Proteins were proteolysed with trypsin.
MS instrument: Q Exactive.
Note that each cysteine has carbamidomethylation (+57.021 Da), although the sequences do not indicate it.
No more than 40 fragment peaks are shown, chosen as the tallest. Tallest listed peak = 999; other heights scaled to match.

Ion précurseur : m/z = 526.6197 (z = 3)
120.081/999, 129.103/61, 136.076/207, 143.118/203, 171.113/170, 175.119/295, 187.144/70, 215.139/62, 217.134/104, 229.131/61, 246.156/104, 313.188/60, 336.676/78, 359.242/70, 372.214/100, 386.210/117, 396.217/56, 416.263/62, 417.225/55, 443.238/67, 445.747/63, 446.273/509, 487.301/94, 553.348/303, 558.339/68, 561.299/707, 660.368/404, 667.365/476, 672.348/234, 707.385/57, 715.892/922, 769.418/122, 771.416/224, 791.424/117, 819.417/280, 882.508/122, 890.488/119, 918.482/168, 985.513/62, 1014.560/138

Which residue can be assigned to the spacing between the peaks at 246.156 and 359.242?
The separation is 113.086, consistent with leucine or isoleucine (L/I) at residue mass 113.084.

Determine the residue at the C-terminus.
The residue is arginine (R).

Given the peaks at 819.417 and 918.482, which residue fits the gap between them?
The difference is 99.065, which corresponds to valine (V), residue mass 99.068.

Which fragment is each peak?
120.081 -> Imm-F | 136.076 -> Imm-Y | 143.118 -> internal AV-CO | 171.113 -> internal AV | 175.119 -> y1 | 217.134 -> a2 | 229.131 -> y2-NH3 | 246.156 -> y2 | 359.242 -> y3 | 417.225 -> internal PYR | 446.273 -> y4 | 561.299 -> y5 | 660.368 -> y6 | 667.365 -> y12^2+ | 672.348 -> internal PYRPSA | 707.385 -> y13-NH3^2+ | 715.892 -> y13^2+ | 791.424 -> a7 | 819.417 -> b7 | 890.488 -> a8 | 918.482 -> b8 | 1014.560 -> y10

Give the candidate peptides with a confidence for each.
FPYRPSAVVDSIAR
Estimated probability: 0.99

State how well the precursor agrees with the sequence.
Theoretical m/z 526.6193; mass error +0.7 ppm.

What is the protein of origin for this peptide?
N-acetylglucosamine-6-phosphate deacetylase (nagD, Q0RCK1), residues 257 to 270.

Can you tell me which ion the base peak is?
m/z: 120.081 | Ion: Imm-F | Description: the immonium ion of phenylalanine